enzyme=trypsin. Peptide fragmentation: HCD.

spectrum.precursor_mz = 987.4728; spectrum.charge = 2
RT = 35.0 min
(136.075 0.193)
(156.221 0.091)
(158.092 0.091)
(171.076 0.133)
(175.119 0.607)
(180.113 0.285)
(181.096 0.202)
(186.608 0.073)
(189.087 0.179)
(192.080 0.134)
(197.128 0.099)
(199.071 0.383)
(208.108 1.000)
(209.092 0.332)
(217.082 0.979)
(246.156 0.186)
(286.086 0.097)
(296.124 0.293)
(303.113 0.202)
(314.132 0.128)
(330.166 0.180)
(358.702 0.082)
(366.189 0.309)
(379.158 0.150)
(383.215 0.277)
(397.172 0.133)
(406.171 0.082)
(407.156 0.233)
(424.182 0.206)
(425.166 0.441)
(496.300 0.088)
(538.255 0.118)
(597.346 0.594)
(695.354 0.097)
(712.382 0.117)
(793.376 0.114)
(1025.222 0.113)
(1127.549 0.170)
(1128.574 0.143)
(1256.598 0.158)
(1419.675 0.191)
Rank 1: QPSELYEC[Propionamide]QLDTIHAR
Reliability: 70%
Peak identities:
immonium Y 136.075
y1-NH3 158.092
y1 175.119
SE-CO internal 189.087
SE-H2O internal 199.071
b2-H2O 208.108
b2-NH3 209.092
SE internal 217.082
y2 246.156
b3-NH3 296.124
C[Propionamide]Q internal 303.113
PSE internal 314.132
SEL internal 330.166
y3-NH3 366.189
y3 383.215
b4-H2O 424.182
b4-NH3 425.166
y4 496.300
b5-NH3 538.255
y5 597.346
y6-NH3 695.354
y6 712.382
y9 1127.549
y10 1256.598
y11 1419.675